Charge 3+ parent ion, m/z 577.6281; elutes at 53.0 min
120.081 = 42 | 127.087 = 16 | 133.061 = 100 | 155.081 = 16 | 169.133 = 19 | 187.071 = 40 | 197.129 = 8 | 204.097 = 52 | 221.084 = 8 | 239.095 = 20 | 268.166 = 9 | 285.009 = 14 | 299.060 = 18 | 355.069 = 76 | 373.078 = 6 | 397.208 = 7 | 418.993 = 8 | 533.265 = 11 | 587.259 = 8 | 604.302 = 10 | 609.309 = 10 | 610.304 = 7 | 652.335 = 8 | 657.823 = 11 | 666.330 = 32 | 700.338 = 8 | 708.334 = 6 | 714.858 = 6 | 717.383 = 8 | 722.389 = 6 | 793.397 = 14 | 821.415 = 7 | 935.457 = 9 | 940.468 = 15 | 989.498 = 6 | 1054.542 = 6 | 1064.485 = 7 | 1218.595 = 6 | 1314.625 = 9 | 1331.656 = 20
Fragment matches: 133.061 (y(1) +N) | 204.097 (y(2) +A) | 155.081 (b(2) +GP) | 268.166 (b(3) +L) | 397.208 (b(4) +E) | 989.498 (b(9)) | 609.309 (b(11)++ +LD) | 1331.656 (b(12) +N) | 666.330 (b(12)++) | 714.858 (b(13)++ +P) | 187.071 (y(2)-NH3) | 1314.625 (b(12)-NH3) | 657.823 (b(12)-NH3++) | 127.087 (a(2)) | 169.133 (int(PV-CO)) | 197.129 (int(PV))
ID: GPLENLLDHLDNPVAN, probability 99%
PTMs: none | Molecular formula: C75H119N21O26 | Mass error: -0.6 ppm | Explained intensity: 52% | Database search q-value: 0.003 | Protein match: Chlorophyll a-b binding protein 3, chloroplastic (LHCB3, Q9S7M0) | Cleavage: one end was not made by the enzyme

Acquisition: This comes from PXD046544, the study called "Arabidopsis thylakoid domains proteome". The sample material stems from Arabidopsis thaliana. The enzyme used for digestion was trypsin. Recorded with HCD fragmentation (instrument: Q Exactive).